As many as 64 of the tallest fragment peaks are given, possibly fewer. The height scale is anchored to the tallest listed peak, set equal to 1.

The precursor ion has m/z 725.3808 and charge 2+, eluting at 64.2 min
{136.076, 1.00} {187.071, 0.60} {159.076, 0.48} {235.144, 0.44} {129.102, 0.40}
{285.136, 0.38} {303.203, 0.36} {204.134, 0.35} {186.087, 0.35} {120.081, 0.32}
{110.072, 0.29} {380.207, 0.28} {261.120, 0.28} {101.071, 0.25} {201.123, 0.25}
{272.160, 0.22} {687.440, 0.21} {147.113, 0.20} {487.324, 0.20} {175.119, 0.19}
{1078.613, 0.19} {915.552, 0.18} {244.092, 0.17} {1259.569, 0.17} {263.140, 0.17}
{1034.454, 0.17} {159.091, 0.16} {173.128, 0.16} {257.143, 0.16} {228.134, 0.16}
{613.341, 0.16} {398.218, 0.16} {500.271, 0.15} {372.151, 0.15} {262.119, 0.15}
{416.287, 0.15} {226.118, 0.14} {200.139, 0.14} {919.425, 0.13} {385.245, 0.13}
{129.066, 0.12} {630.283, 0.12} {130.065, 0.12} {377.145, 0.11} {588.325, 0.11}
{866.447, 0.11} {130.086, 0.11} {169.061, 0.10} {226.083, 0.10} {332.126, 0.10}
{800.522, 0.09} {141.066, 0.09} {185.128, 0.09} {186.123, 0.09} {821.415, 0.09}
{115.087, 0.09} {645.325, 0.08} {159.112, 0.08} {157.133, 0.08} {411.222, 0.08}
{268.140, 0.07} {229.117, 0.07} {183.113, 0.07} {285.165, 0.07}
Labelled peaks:
147.113  y1
204.134  y2
303.203  y3
416.287  y4
487.324  y5
687.440  y7
800.522  y8
915.552  y9
1078.613  y10
187.071  b2
244.092  b3
372.151  b4
129.102  y1-H2O
130.086  y1-NH3
186.123  y2-H2O
169.061  b2-H2O
226.083  b3-H2O
159.076  a2
272.160  internal TVA
385.245  internal ITVA
101.071  immonium Q
136.076  immonium Y
Candidate sequences:
1. DAGQYDITVAIVGK, 99%
Modifications: none
Molecular formula: C64H104N16O22
Calculated monoisotopic mass: 1448.7511 Da
Share of listed intensity explained: 46%
Bond coverage: 11 of 13
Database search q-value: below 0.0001
Protein match: Proteasome subunit alpha type-1 (Prosalpha6, P12881)
Position in protein: 207-220
Precursor neutral mass: 1448.747 Da

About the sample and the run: The sample derives from Drosophila melanogaster. The peptides result from digestion with trypsin. Instrument: Q Exactive, HCD.